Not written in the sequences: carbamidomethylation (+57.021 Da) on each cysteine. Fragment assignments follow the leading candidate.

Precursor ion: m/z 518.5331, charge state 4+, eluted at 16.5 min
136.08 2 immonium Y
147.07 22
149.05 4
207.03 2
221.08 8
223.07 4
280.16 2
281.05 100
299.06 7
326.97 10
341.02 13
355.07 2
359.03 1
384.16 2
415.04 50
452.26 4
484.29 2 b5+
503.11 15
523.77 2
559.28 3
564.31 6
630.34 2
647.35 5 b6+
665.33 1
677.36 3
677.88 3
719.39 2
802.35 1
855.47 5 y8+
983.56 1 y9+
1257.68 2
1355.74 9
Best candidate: KLGANYAPCIKPQLEAAAR, probability 0.90
Molecular formula: C91H151N27O26S | Theoretical neutral mass: 2070.1044 Da | Mass error: -0.5 ppm | Intensity explained: 5% | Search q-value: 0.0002 | Precursor neutral mass: 2070.103 Da

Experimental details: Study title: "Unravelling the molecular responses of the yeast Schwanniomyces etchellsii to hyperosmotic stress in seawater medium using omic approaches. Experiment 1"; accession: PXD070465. Sample conditions: organism: Schwanniomyces etchellsii; strain: CECT 11406; material: yeast cells. The peptides result from digestion with trypsin. Instrument: TripleTOF 6600+.